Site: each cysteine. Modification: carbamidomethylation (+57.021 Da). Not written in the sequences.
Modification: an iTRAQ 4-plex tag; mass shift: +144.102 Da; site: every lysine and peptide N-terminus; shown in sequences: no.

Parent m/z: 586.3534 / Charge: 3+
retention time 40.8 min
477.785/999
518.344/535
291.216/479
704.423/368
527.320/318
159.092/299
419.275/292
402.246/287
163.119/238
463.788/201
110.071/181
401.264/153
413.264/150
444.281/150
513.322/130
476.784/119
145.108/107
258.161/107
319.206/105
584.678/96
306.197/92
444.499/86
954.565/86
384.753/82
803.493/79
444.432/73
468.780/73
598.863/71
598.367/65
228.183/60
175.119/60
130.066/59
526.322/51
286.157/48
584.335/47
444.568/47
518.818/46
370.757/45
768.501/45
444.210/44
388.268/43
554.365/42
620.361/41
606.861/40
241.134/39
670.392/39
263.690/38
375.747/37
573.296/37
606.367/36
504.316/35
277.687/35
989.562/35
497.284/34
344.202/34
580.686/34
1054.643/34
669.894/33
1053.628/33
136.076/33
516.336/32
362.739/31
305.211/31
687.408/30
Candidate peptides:
#1 KHTLGEVWVQK, probability 0.99
Precursor mass error: +1.3 ppm | Intensity explained: 69% | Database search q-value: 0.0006 | From protein: 60S ribosomal export protein NMD3 (NMD3, Q96D46) | Taxon: Homo sapiens | Observed mass: 1756.038 Da | Order not shown by the fragments: K1-H2, T3-L4
Annotated peaks:
imm. H: 110.071
whole tag: 145.108
imm. W: 159.092
VW-CO internal: 258.161
b2^2+: 277.687
VW internal: 286.157
y1: 291.216
b3-H2O^2+: 319.206
y4-NH3^2+: 344.202
b4-H2O^2+: 375.747
b4^2+: 384.753
y2-H2O: 401.264
y5^2+: 402.246
b5^2+: 413.264
y2: 419.275
b6-H2O^2+: 468.780
b6^2+: 477.785
y3: 518.344
b7^2+: 527.320
b2: 554.365
b8^2+: 620.361
b9^2+: 669.894
b9^2+ isotope: 670.392
y4: 704.423
b4: 768.501
y5: 803.493
b6: 954.565
y7: 989.562
b7: 1053.628
b7 isotope: 1054.643

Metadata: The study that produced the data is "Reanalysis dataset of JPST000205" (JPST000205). The biological material was derived from Homo sapiens. Enzymatic digestion was performed using trypsin. What were the spectra measured on? LTQ Orbitrap Velos.